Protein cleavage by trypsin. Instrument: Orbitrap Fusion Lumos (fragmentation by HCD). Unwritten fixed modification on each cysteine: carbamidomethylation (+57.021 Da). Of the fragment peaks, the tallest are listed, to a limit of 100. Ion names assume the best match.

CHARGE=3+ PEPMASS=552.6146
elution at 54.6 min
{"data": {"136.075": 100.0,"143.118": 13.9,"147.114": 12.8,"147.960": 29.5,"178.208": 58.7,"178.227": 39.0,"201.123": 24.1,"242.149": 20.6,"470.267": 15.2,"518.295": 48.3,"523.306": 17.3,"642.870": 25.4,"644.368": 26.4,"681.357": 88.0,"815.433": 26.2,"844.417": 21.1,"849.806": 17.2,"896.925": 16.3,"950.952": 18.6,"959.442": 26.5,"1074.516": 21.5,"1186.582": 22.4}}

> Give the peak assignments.
147.114 [y1 +K], 518.295 [y3 +K(+114.04)E], 681.357 [y4 +Y], 844.417 [y5 +Y], 959.442 [y6 +D], 1186.582 [y8 +LN], 242.149 [b2 +LQ], 470.267 [b4 +EV], 136.075 [imm Y]

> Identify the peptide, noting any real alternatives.
#1 LQEVLNDYYK(+114.04)EK, 98%

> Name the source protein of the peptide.
Protein LTV1 homolog (LTV1, Q96GA3), residues 294 to 305.